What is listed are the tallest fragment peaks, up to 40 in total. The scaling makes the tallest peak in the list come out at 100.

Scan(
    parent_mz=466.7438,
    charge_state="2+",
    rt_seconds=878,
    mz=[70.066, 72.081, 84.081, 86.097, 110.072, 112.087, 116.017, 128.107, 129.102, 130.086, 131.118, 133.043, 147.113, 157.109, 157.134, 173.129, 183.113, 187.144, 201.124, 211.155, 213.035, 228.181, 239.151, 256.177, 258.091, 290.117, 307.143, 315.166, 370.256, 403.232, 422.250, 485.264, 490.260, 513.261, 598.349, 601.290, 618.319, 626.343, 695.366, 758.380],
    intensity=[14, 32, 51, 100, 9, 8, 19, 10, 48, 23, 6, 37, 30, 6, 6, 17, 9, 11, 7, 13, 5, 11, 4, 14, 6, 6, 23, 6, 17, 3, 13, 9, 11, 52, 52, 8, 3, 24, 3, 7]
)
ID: RVPC[Carbamidomethyl]LC[Carbamidomethyl]K (0.99)
Mods: carbamidomethylation on C4 and carbamidomethylation on C6; Error: -0.1 ppm; Share of listed intensity explained: 74%; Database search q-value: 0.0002; Protein: Dihydroxy-acid dehydratase (ilvD, N0B089); Location: 307-313
Peaks accounted for:
86.097: Imm-L/I
513.261: b4
598.349: a5
84.081: Imm-K-NH3
129.102: y1-H2O
133.043: Imm-C(cam)
72.081: Imm-V
147.113: y1
626.343: b5
130.086: y1-NH3
307.143: y2
70.066: Imm-P
256.177: b2
228.181: a2
485.264: a4
112.087: Imm-R-NH3
258.091: internal-PC[Carbamidomethyl]
290.117: y2-NH3
239.151: b2-NH3

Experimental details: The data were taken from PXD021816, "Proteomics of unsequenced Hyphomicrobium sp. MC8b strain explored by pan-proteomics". Species sampled: Hyphomicrobium sp. MC8b. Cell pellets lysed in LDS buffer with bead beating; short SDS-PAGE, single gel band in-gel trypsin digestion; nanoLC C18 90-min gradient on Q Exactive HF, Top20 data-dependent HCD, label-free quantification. Sample details: strain: MC8b; material: cells; medium: mineral minimal medium; time: exponential phase; genome: PRJEB40967. The digest was prepared with trypsin. Instrument for these spectra: Q Exactive HF.